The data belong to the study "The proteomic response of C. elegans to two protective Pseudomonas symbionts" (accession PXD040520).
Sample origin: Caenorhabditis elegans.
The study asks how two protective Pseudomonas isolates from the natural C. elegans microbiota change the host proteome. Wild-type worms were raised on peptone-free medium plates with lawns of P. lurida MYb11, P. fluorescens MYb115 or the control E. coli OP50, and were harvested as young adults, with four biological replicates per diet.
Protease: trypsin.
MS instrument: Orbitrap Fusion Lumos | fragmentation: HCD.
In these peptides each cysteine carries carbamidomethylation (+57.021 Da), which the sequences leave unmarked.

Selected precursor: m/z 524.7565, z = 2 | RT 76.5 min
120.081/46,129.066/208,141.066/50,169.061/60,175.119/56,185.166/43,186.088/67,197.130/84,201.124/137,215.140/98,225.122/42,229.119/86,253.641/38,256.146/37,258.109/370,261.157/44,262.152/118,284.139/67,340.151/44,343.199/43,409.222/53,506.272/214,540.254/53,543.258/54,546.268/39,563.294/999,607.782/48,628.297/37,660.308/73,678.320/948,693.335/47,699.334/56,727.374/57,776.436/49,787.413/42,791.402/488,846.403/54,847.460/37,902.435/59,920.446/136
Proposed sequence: GAELDGPFSR (99%)
Elemental formula: C45H69N13O16; Theoretical neutral mass: 1047.4985 Da; Bond coverage: 8 of 9; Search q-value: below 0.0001; From protein: Dolichyl-diphosphooligosaccharide--protein glycosyltransferase subunit 1 (ribo-1, Q9GZH4); Measured neutral mass: 1047.498 Da
Annotated peaks:
- 120.081: Imm-F
- 129.066: b(2)
- 175.119: y(1)
- 201.124: internal-LD-CO
- 229.119: internal-LD
- 258.109: b(3)
- 262.152: y(2)
- 409.222: y(3)
- 506.272: y(4)
- 546.268: y(5)-NH3
- 563.294: y(5)
- 660.308: y(6)-H2O
- 678.320: y(6)
- 791.402: y(7)
- 902.435: y(8)-H2O
- 920.446: y(8)